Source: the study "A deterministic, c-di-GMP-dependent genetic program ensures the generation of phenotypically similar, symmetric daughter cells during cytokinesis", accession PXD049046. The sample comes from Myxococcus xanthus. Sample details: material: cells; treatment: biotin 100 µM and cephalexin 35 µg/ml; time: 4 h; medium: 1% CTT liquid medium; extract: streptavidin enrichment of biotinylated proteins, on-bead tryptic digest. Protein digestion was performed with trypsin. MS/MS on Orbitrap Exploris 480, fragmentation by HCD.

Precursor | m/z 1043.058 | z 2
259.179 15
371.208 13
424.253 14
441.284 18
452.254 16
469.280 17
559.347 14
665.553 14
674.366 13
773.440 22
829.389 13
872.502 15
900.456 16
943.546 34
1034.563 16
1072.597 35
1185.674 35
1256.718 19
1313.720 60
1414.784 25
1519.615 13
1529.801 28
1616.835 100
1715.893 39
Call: GLAQVSDTGAIEAVVDDILAK
Confidence: confident
Modifications: none | Chemical formula: C90H153N23O33 | Calculated monoisotopic mass: 2084.1001 Da | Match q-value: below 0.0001 | Protein match: Aspartyl/glutamyl-tRNA(Asn/Gln) amidotransferase subunit B (gatB, Q1DCA2) | Protein positions: 413-433 | Species: Myxococcus xanthus | Order not shown by the fragments: G1-Q4, D17-K21
Peak assignments:
* 441.284 = a5
* 452.254 = b5-NH3
* 469.280 = b5
* 559.347 = y5
* 674.366 = y6
* 773.440 = y7
* 829.389 = b9
* 872.502 = y8
* 900.456 = b10
* 943.546 = y9
* 1034.563 = precursor-NH3++
* 1072.597 = y10
* 1185.674 = y11
* 1256.718 = y12
* 1313.720 = y13
* 1414.784 = y14
* 1529.801 = y15
* 1616.835 = y16
* 1715.893 = y17